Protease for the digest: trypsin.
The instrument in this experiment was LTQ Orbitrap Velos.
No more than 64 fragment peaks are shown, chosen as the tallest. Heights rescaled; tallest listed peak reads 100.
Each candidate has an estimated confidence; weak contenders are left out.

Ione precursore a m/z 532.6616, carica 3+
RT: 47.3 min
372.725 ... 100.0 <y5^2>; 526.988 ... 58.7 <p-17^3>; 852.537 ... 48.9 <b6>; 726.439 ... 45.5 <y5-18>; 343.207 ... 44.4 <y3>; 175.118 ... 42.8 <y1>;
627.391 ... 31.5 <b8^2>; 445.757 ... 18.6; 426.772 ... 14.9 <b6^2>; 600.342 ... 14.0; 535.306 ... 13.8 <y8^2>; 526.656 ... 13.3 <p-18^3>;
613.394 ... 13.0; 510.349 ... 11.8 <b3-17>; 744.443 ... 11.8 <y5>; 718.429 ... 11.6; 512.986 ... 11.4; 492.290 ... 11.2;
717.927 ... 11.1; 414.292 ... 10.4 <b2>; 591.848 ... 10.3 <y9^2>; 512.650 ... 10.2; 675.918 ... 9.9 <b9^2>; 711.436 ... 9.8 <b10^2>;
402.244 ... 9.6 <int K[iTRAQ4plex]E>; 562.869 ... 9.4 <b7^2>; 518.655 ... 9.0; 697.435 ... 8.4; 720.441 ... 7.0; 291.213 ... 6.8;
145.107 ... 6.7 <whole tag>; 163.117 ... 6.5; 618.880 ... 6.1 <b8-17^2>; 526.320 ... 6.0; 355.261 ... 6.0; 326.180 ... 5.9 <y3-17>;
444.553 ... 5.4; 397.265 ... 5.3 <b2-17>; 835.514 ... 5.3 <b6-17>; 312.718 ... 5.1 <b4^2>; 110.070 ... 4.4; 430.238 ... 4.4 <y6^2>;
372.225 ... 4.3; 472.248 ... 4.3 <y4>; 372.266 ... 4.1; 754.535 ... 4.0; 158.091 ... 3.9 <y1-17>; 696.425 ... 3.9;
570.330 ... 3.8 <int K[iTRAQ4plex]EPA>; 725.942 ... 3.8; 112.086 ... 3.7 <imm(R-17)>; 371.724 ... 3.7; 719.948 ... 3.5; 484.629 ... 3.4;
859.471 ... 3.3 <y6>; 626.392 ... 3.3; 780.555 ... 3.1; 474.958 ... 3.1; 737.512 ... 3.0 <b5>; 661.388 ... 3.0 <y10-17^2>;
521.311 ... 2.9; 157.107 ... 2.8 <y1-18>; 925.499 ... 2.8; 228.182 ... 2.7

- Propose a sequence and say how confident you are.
  [iTRAQ4plex]-LRLPLDK[iTRAQ4plex]EPAR (prob. 99%)

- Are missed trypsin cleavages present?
  2 found, after R2 and K7.

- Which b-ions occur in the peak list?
  b2, b4, b5, b6, b7, b8, b9 and b10.

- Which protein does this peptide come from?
  Plectin (PLEC, Q15149), residues 1144 to 1154.

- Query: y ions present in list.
  y1, y3, y4, y5, y6, y8 and y9.